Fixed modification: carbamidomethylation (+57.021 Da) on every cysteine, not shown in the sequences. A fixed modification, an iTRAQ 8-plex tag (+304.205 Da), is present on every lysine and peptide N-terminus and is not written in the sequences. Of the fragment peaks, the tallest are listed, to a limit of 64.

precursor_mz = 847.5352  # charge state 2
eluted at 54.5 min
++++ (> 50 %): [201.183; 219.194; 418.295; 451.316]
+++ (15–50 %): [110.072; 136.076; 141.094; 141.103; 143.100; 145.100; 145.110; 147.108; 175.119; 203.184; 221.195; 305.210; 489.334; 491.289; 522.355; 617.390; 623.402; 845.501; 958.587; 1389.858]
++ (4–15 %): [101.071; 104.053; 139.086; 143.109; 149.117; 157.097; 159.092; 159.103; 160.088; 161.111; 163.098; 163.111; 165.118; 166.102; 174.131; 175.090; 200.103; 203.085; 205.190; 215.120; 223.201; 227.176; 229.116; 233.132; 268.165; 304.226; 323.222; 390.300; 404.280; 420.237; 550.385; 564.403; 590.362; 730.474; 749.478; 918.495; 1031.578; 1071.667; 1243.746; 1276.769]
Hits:
  LAQIDLLTAK (99%)
Mods: only the fixed ones
Theoretical neutral mass: 1693.0599 Da
Precursor mass error: -2.4 ppm
Backbone bonds with an ion: 9 of 9
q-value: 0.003
Measured neutral mass: 1693.056 Da
Peptide ends: one end was not made by the enzyme
Stretches of unproven order: none
Peak annotations:
451.316: y1
522.355: y2
623.402: y3
1276.769: y9
418.295: b1
489.334: b2
617.390: b3
730.474: b4
845.501: b5
958.587: b6
1071.667: b7
1243.746: b9
390.300: a1
101.071: imm(Q)
305.210: whole tag

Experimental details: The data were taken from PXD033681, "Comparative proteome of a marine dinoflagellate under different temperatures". Derived from Prorocentrum donghaiense. Sample details: material: cells; medium: K medium in filtered seawater (30 psu); itraq mix: 19, 22, 25 and 28 °C, two biological replicates each. For digestion, trypsin was used. Fragmentation by HCD; spectra measured on Q Exactive.